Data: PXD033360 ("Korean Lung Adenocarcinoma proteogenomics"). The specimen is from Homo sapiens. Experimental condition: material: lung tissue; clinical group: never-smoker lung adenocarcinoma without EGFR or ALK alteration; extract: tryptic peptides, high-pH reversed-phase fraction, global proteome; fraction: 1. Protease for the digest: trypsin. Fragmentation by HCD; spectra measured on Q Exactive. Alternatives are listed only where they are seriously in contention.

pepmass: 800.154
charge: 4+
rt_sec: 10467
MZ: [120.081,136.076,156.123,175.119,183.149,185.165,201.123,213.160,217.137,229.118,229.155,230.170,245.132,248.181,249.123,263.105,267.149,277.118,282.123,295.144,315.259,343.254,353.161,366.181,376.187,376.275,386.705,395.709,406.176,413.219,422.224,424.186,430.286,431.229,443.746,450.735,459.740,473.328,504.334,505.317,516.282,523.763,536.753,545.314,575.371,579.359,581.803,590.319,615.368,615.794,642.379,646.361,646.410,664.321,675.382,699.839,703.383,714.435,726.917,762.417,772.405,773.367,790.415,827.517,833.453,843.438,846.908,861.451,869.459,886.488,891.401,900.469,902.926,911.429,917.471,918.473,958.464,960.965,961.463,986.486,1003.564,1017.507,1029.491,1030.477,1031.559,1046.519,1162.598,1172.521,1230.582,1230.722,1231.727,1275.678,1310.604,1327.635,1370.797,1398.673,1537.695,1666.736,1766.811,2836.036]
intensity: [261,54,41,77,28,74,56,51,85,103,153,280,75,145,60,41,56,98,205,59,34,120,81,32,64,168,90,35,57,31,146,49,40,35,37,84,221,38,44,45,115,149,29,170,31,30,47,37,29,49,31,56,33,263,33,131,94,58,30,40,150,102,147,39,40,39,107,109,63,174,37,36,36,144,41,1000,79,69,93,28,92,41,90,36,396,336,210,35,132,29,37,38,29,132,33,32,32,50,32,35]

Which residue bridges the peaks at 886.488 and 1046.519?
A residue mass of 160.031, that of cysteine (C) with carbamidomethylation, matches the observed gap of 160.031.

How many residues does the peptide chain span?
Length: 24 residues.

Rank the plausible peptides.
[TMT6plex]-ISDTGSAGLMLVEFFAPWC[Carbamidomethyl]GHC[Carbamidomethyl]K[TMT6plex]R
Estimated probability: 0.99

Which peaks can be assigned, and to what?
175.119 = y(1); 886.488 = y(5); 443.746 = y(5)^2; 1046.519 = y(6); 523.763 = y(6)^2; 343.254 = b(1); 430.286 = b(2); 545.314 = b(3); 646.361 = b(4); 703.383 = b(5); 790.415 = b(6); 861.451 = b(7); 918.473 = b(8); 1031.559 = b(9); 1162.598 = b(10); 1275.678 = b(11); 675.382 = y(3)-NH3; 869.459 = y(5)-NH3; 1029.491 = y(6)-NH3; 772.405 = b(6)-H2O; 843.438 = b(7)-H2O; 900.469 = b(8)-H2O; 315.259 = a(1); 762.417 = a(6); 833.453 = a(7); 1003.564 = a(9); 185.165 = internal LV-CO; 201.123 = internal VE-CO; 213.160 = internal LV; 217.137 = internal LM-CO; 229.118 = internal VE; 245.132 = internal LM; 249.123 = internal EF-CO; 267.149 = internal FF-CO; 277.118 = internal EF; 295.144 = internal FF; 366.181 = internal FFA; 376.187 = internal VEF; 406.176 = internal EFF-H2O; 424.186 = internal EFF; 120.081 = imm(F); 230.170 = cleaved tag

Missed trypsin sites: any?
Number missed: 1, directly after K23.

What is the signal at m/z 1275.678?
The ion observed at m/z 1275.678 is b(11). It represents the first 11 residues (ISDTGSAGLML), charge 1+.